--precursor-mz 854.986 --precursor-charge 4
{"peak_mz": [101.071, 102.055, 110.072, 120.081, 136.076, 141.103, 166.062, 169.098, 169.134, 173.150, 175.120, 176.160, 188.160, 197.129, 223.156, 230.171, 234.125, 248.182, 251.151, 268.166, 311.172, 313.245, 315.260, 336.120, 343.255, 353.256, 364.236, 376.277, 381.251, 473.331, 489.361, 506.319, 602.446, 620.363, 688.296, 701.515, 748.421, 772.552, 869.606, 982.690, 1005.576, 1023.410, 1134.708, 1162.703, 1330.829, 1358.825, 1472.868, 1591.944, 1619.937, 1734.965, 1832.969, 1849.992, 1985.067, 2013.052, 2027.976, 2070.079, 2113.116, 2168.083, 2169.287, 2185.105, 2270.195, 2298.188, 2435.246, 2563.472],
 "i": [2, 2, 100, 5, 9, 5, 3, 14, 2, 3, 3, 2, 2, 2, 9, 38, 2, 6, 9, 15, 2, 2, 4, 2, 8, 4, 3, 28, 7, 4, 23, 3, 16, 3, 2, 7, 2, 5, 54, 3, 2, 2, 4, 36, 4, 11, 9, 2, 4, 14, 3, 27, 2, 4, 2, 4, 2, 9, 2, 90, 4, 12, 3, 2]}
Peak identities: 376.277: y(1), 489.361: y(2), 602.446: y(3), 701.515: y(4), 772.552: y(5), 869.606: y(6), 982.690: y(7), 343.255: b(1), 506.319: b(2), 620.363: b(3), 748.421: b(4), 1162.703: b(6), 1358.825: b(8), 1472.868: b(9), 1619.937: b(10), 1734.965: b(11), 1849.992: b(12), 2013.052: b(13), 2070.079: b(14), 2185.105: b(15), 2298.188: b(16), 2435.246: b(17), 1330.829: y(10)-NH3, 1832.969: b(12)-NH3, 2168.083: b(15)-NH3, 315.260: a(1), 1134.708: a(6), 1591.944: a(10), 1985.067: a(13), 2270.195: a(16), 141.103: internal PA-CO, 169.098: internal PA, 169.134: internal PV-CO, 197.129: internal PV, 223.156: internal IH-CO, 251.151: internal IH, 268.166: internal PAV, 311.172: internal PVN, 336.120: internal DYG, 364.236: internal IHI, 381.251: internal IPAV, 688.296: internal PVNFDD, 101.071: imm. Q, 110.072: imm. H, 120.081: imm. F, 136.076: imm. Y, 230.171: tag ion
Peptide candidates:
1. [TMT6plex]-LYNQGK[TMT6plex]PVNFDDYGDIHIPAVILK[TMT6plex] (0.99)
Molecular formula: C151[13C]12H253N34[15N]3O42 | Intensity explained: 93% | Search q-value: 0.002 | Organism: Homo sapiens | Measured neutral mass: 3415.915 Da

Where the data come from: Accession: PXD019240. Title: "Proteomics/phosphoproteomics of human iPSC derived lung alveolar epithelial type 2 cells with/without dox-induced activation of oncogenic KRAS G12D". The sample originates from Homo sapiens. Recorded for this sample: strain: iPSC line with NKX2-1 GFP and SFTPC tdTomato reporters; material: iPSC-derived alveolar epithelial type 2 cells; genotype: doxycycline-inducible KRAS G12D in AAVS1; extract: whole proteome; tmt mix: doxycycline vs vehicle. The digesting enzyme was trypsin. Instrument used: Q Exactive HF-X. Note that fragments of known charge are reported as if singly charged.